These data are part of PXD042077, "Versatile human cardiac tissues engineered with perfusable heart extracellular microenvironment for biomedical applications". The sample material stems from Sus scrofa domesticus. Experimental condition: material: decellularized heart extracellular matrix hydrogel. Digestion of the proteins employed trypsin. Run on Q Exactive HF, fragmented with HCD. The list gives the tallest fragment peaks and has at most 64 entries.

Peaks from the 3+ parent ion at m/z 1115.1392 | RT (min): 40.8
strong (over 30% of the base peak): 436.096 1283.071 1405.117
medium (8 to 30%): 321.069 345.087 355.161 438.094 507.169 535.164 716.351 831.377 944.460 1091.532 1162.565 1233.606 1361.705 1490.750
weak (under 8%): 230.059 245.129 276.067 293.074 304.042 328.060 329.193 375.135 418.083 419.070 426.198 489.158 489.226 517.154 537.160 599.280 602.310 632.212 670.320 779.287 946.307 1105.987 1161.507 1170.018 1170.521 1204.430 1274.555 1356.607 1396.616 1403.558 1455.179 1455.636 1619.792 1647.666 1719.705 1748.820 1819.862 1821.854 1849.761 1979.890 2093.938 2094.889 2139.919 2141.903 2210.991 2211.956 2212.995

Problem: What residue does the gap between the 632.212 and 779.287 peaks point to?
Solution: Observed 147.075, residue mass 147.068, matched to phenylalanine (F).

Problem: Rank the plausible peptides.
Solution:
1) C[Carbamidomethyl]C[Carbamidomethyl]DVPFPEQAC[Carbamidomethyl]C[Carbamidomethyl]AEEEKAAFIDNLC[Carbamidomethyl]GPR (prob. 0.99)

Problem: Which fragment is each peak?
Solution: y3 at 329.193 | y4 at 489.226 | y5 at 602.310 | y6 at 716.351 | y7 at 831.377 | y8 at 944.460 | y9 at 1091.532 | y10 at 1162.565 | y11 at 1233.606 | y12 at 1361.705 | y13 at 1490.750 | y14 at 1619.792 | y15 at 1748.820 | y16 at 1819.862 | y17 at 1979.890 | y18 at 2139.919 | y19 at 2210.991 | y19++ at 1105.987 | y20++ at 1170.018 | y22++ at 1283.071 | y23++ at 1356.607 | y24++ at 1405.117 | b2 at 321.069 | b3 at 436.096 | b4 at 535.164 | b5 at 632.212 | b6 at 779.287 | y20-NH3++ at 1161.507 | y22-NH3++ at 1274.555 | y24-NH3++ at 1396.616 | b3-H2O at 418.083 | b4-H2O at 517.154 | a2 at 293.074 | a4 at 507.169 | int(PF) at 245.129 | int(C[Carbamidomethyl]D) at 276.067 | int(PEQ) at 355.161 | int(C[Carbamidomethyl]DV) at 375.135 | int(PEQA) at 426.198 | int(PFPEQ) at 599.280 | int(PFPEQA) at 670.320 | y20++ isotope at 1170.521

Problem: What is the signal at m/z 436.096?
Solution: Ion b3 is the peak at m/z 436.096: the first 3 residues (CCD), charge 1+.

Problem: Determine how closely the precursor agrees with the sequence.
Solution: m/z calculated: 1115.1364. Resulting error: +2.6 ppm.

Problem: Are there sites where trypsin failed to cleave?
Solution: Missed cleavages: 1; C-terminal to K17.

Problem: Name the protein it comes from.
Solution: Extracellular matrix protein 1 (ECM1, A0A0B8RTR5), residues 450 to 477.